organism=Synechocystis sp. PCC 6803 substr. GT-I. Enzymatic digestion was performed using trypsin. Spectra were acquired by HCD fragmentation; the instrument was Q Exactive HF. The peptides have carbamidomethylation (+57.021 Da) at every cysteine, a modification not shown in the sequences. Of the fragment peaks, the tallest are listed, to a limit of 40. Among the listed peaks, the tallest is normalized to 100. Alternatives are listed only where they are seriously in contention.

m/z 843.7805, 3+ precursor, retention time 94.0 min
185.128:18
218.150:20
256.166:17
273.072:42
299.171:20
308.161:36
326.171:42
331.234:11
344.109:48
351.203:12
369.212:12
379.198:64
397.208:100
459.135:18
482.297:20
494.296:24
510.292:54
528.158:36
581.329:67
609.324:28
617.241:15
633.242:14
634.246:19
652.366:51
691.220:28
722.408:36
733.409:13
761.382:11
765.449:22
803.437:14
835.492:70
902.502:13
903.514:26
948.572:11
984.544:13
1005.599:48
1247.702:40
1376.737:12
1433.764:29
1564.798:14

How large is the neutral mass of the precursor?
Mass (neutral) 2528.320 Da, computed as (m/z − 1.00728) × 3.

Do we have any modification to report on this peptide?
Yes, specifically cyclisation to pyroglutamate on the N-terminus.

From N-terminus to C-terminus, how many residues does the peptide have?
Number of residues: 25.

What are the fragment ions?
- 185.13: internal-AI
- 218.15: y2
- 256.17: internal-AIA
- 299.17: internal-QGI
- 308.16: b3-H2O
- 326.17: b3
- 331.23: y3
- 369.21: a4
- 379.20: b4-H2O
- 397.21: b4
- 482.30: a5
- 494.30: y4
- 510.29: b5
- 581.33: b6
- 609.32: y5
- 652.37: b7
- 722.41: y6
- 765.45: b8
- 835.49: y7
- 948.57: y8
- 1005.60: y9
- 1247.70: y12
- 1376.74: y13
- 1433.76: y14
- 1564.80: y15

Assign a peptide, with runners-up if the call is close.
[-17.0265]-QLTAIAALAEMGEGGQGILLDYLAK (0.99)

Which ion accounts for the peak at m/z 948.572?
The peak at m/z 948.572 belongs to y8, i.e. the last 8 residues (ILLDYLAK), charge 1+.

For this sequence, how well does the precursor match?
Taking 843.7805 as the calculated m/z, the error equals 0.0 ppm.

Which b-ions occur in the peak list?
b3, b4, b5, b6, b7 and b8.